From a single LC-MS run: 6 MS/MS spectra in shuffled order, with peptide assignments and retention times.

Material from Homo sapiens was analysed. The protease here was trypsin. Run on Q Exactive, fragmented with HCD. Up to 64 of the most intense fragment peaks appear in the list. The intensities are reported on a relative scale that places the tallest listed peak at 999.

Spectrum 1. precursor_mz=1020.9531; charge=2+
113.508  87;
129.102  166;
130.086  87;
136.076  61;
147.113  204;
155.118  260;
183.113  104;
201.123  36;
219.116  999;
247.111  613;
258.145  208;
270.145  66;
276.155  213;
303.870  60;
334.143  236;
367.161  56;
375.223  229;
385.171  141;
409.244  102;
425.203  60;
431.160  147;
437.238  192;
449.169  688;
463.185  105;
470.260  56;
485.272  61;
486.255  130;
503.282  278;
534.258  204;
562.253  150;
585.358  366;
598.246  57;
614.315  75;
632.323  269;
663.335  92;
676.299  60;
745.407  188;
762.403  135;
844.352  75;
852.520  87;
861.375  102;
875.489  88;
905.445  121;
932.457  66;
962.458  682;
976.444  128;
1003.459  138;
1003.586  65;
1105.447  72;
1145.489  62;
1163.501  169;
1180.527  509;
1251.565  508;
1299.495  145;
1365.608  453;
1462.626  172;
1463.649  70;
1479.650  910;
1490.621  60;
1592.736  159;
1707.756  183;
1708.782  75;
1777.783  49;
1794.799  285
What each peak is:
y1 +K 147.113
y2 +E 276.155
y3 +V 375.223
y4 +Q 503.282
y5 +E 632.323
y6 +L 745.407
y7 +C[+57.0215] 905.445
y8 +G 962.458
y9 +W[+31.9898] 1180.527
y10 +A 1251.565
y11 +N 1365.608
y12 +N 1479.650
y13 +I 1592.736
y14 +D 1707.756
y15 +S 1794.799
b2 +M[+15.9949]V 247.111
b3 +S 334.143
b4 +D 449.169
b5 +I 562.253
b6 +N 676.299
b8 +NA 861.375
y1-H2O 129.102
y1-NH3 130.086
y2-H2O 258.145
y4-H2O 485.272
y4-NH3 486.255
y5-H2O 614.315
y9-NH3 1163.501
y12-NH3 1462.626
b2-CH4SO 183.113
b3-CH4SO 270.145
b4-CH4SO 385.171
b4-H2O 431.160
b8-NH3 844.352
a2 219.116
a5 534.258
internal LEQV 470.260
Call: M[+15.9949]VSDINNAW[+31.9898]GC[+57.0215]LEQVEK 90%
RT: 46.8 min

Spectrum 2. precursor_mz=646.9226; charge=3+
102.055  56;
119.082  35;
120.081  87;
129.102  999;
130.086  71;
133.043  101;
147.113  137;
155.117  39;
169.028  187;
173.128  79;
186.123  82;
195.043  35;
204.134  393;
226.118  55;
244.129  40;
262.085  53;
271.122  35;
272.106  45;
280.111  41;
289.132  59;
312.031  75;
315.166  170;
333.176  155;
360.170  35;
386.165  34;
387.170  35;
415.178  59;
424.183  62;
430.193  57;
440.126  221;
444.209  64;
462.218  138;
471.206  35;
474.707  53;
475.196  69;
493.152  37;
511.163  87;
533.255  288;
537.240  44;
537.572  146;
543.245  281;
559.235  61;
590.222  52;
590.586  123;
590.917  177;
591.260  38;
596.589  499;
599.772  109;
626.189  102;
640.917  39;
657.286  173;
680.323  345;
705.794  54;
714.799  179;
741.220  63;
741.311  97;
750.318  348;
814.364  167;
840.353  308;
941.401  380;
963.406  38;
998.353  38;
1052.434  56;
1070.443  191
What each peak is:
y1 +K 147.113
y2 +G 204.134
y3 +E 333.176
y4 +E 462.218
y5 +A 533.255
y6 +F 680.323
y7 +C[+57.0215] 840.353
y8 +T 941.401
y8 2+ 471.206
y9 +E 1070.443
y10 2+ +K 599.772
y11 2+ +D 657.286
y12 2+ +D 714.799
y13 2+ +A 750.318
y14 2+ +K 814.364
y14 3+ 543.245
y15 3+ +C[+57.0215] 596.589
b2 +C[+47.9847]C[+57.0215] 312.031
b3 +K 440.126
b4 +A 511.163
b5 +D 626.189
b6 +D 741.220
b8 +KE 998.353
y1-H2O 129.102
y1-NH3 130.086
y2-H2O 186.123
y3-H2O 315.166
y4-H2O 444.209
y9-H2O 1052.434
y10-NH3 2+ 591.260
y12-H2O 2+ 705.794
y13-H2O 2+ 741.311
b4-H2O 493.152
precursor-H2O 3+ 640.917
internal DK 244.129
internal TC[+57.0215] 262.085
internal C[+57.0215]K 289.132
internal C[+57.0215]KA 360.170
internal KADD 430.193
internal C[+57.0215]KAD 475.196
imm(E) 102.055
imm(F) 120.081
imm(C(cam)) 133.043
Call: C[+47.9847]C[+57.0215]KADDKETC[+57.0215]FAEEGK 90%
RT: 15.8 min

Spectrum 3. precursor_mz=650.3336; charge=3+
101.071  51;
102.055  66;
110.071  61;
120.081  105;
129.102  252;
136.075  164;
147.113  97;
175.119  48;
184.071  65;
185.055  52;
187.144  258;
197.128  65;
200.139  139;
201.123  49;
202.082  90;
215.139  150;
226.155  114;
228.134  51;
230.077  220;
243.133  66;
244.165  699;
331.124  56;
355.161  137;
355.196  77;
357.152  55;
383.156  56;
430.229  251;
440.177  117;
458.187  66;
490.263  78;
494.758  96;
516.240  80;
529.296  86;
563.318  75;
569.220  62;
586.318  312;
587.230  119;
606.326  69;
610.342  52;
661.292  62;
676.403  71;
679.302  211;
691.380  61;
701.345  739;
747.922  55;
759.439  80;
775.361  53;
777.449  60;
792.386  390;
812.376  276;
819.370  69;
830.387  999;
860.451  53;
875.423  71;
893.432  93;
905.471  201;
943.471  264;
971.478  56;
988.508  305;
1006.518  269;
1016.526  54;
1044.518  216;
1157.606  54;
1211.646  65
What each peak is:
y1 +K 147.113
y2 +P 244.165
y4 +GE 430.229
y5 +V 529.296
y6 +G 586.318
y7 +N[+0.9840] 701.345
y8 +E 830.387
y9 +I 943.471
y10 +T 1044.518
y11 +L 1157.606
b2 +ND 230.077
b3 +T 331.124
b5 +GK 516.240
b6 +Y 679.302
b7 +I 792.386
b8 +L 905.471
b9 +T 1006.518
y1-H2O 129.102
y2-H2O 226.155
y3-H2O 355.196
y8-H2O 812.376
b6-H2O 661.292
b7-NH3 775.361
b9-H2O 988.508
b9-H2O 2+ 494.758
b17-NH3 2+ 893.432
a2 202.082
internal LT-CO 187.144
internal LT-H2O 197.128
internal LT 215.139
internal IE 243.133
imm(E) 102.055
imm(Y) 136.075
Call: NDTGKYILTIEN[+0.9840]GVGEPK 99%
RT: 41.7 min

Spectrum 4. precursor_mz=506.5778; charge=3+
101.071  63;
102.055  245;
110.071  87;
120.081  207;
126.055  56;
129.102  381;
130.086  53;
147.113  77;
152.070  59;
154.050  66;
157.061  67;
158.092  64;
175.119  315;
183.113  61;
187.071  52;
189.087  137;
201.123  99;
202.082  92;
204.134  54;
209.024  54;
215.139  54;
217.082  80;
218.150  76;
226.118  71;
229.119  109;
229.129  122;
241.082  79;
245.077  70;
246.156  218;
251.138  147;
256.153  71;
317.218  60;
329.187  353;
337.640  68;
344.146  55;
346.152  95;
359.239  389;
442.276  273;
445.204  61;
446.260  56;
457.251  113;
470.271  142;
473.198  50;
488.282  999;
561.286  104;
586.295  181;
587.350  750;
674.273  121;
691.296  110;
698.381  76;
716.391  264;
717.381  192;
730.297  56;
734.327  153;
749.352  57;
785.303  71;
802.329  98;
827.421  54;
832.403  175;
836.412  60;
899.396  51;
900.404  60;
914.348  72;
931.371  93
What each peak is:
y1 +R 175.119
y2 +A 246.156
y3 +I 359.239
y4 +E 488.282
y5 +V 587.350
y6 +E 716.391
b2 +SN 202.082
b4 +KD 445.204
b7 +GGN[+0.9840] 674.273
b7 2+ 337.640
b8 +Q 802.329
b9 +E 931.371
y1-NH3 158.092
y2-NH3 229.129
y4-H2O 470.271
y6-H2O 698.381
y7-NH3 827.421
b8-NH3 785.303
b9-NH3 914.348
internal EV-CO 201.123
internal EV 229.119
imm(Q) 101.071
imm(E) 102.055
Call: SNKDGGN[+0.9840]QEVEIAR 90%
RT: 13.3 min

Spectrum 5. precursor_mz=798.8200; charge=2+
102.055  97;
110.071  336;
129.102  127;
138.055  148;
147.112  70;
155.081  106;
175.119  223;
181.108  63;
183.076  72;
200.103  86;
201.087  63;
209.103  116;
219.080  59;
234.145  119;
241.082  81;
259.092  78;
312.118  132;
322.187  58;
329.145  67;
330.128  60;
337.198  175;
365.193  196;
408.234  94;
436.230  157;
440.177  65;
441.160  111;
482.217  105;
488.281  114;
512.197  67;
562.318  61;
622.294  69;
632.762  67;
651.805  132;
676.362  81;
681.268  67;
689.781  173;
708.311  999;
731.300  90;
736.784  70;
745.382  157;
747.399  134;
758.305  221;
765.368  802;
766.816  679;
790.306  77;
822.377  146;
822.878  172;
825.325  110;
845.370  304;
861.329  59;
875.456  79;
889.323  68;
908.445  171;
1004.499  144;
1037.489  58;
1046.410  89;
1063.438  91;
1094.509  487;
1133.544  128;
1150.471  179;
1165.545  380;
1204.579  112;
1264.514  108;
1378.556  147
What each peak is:
y1 +R 175.119
y2 +F 322.187
y3 +C[+57.0215] 482.217
y5 +PE 708.311
y6 +H 845.370
y7 +W[+31.9898] 1063.438
y8 +S 1150.471
y9 +N 1264.514
y9 2+ 632.762
y10 +N 1378.556
y10 2+ 689.781
b2 +AM[+15.9949] 219.080
b7 889.323
y7-NH3 1046.410
y10-NH3 2+ 681.268
b2-CH4SO 155.081
b7-CH4SO 825.325
a7 861.329
precursor-CH4SO 2+ 766.816
precursor-NH3 2+ 790.306
imm(E) 102.055
imm(H) 110.071
Call: AM[+15.9949]NNSW[+31.9898]HPEC[+57.0215]FR 90%
RT: 22.4 min

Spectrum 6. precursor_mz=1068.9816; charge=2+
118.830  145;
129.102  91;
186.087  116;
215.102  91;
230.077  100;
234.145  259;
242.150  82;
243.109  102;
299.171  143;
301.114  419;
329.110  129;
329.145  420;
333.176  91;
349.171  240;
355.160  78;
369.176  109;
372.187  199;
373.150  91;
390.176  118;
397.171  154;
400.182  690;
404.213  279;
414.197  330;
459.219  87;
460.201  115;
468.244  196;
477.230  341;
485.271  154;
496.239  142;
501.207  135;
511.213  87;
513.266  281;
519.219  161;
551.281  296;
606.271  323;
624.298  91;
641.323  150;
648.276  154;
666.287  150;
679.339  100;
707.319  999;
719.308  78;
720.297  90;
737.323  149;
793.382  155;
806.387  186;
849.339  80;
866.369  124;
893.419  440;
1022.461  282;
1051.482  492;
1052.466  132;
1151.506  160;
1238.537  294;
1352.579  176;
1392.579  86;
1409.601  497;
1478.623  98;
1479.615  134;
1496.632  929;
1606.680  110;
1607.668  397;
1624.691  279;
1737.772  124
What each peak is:
y2 +SK 234.145
y3 +D 349.171
y4 +Q 477.230
y5 +E 606.271
y6 +T 707.319
y7 +V 806.387
y8 +S 893.419
y9 +E 1022.461
y10 +Q[+0.9840] 1151.506
y11 +S 1238.537
y12 +N 1352.579
y13 +G 1409.601
y14 +S 1496.632
y15 +Q 1624.691
y16 +L 1737.772
b2 +VD 215.102
b3 +N 329.145
b4 +A 400.182
b5 +L 513.266
b6 +Q 641.323
y1-H2O 129.102
y4-H2O 459.219
y4-NH3 460.201
y13-NH3 1392.579
y14-H2O 1478.623
y14-NH3 1479.615
y15-H2O 1606.680
y15-NH3 1607.668
b5-NH3 496.239
b6-NH3 624.298
a4 372.187
a5 485.271
internal NA 186.087
internal DN 230.077
internal LQ 242.150
internal NAL 299.171
internal DNA 301.114
internal DNAL 414.197
Call: VDNALQSGNSQ[+0.9840]ESVTEQDSK 99%
RT: 22.8 min